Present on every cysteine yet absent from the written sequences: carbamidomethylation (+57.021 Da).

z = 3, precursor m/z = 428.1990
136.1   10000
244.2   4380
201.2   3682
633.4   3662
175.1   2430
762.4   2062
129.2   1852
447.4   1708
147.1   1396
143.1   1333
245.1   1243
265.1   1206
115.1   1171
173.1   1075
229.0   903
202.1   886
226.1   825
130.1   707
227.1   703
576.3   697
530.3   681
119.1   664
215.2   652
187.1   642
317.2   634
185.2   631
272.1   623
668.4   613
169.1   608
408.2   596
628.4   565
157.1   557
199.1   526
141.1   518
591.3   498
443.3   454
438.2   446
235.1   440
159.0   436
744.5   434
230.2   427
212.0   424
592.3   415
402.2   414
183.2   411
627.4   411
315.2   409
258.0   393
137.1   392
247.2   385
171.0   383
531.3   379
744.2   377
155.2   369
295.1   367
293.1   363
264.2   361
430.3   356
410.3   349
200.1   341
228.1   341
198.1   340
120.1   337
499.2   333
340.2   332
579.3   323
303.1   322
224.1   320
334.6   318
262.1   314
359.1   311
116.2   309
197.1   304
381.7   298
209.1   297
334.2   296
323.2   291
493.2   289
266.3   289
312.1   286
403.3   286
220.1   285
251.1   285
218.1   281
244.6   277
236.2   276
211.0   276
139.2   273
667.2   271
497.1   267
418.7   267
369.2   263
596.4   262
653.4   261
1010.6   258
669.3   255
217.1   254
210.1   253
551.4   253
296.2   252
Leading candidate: YEDLEGEGSKR (prob. 0.99)
Mods: none | Calculated monoisotopic mass: 1281.5837 Da | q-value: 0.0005 | Taxon: Prymnesium parvum | Neutral mass: 1281.575 Da
Annotation: 175.1 [y1]; 576.3 [y5]; 633.4 [y6]; 762.4 [y7]; 293.1 [b2]; 147.1 [b2++]; 408.2 [b3]; 265.1 [a2]; 447.4 [y4 or b8++]; 136.1 [immonium Y]

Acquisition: organism=Prymnesium parvum. Recorded for this sample: strain: 12B1; material: lyophilized cell pellet; extract: tryptic peptides (urea/SDS lysate). Proteins were digested with trypsin. Instrument: Orbitrap Fusion, HCD. MS2 resolution: low (0.5 m/z tolerance).